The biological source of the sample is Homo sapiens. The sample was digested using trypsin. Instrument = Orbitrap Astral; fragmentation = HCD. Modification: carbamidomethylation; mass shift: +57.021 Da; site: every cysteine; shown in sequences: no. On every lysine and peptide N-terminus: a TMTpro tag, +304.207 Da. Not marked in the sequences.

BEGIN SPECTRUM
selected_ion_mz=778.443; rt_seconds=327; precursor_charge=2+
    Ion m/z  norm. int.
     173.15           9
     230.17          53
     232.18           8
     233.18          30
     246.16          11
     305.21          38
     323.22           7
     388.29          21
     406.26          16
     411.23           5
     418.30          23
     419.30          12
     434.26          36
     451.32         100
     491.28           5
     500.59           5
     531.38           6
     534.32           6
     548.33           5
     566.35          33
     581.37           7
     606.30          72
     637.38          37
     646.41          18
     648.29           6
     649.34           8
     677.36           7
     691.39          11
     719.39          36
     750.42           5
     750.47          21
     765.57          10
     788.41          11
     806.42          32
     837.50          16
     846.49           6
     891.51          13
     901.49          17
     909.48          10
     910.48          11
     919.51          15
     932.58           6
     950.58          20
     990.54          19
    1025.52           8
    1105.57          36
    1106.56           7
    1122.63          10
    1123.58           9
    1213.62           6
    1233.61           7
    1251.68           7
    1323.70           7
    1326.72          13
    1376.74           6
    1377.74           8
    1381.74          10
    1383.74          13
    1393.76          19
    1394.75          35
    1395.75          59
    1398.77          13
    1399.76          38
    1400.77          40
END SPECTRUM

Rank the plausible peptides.
1. EGDLSLADK: firm

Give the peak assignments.
451.32,y(1)
566.35,y(2)
637.38,y(3)
750.47,y(4)
837.50,y(5)
950.58,y(6)
1122.63,y(8)
434.26,b(1)
491.28,b(2)
606.30,b(3)
719.39,b(4)
806.42,b(5)
919.51,b(6)
990.54,b(7)
1105.57,b(8)
548.33,y(2)-H2O
932.58,y(6)-H2O
788.41,b(5)-H2O
901.49,b(6)-H2O
406.26,a(1)
691.39,a(4)
891.51,a(6)
305.21,tag ion

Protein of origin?
Protein AHNAK2 (AHNAK2, Q8IVF2), residues 816 to 824.

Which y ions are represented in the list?
y1, y2, y3, y4, y5, y6 and y8.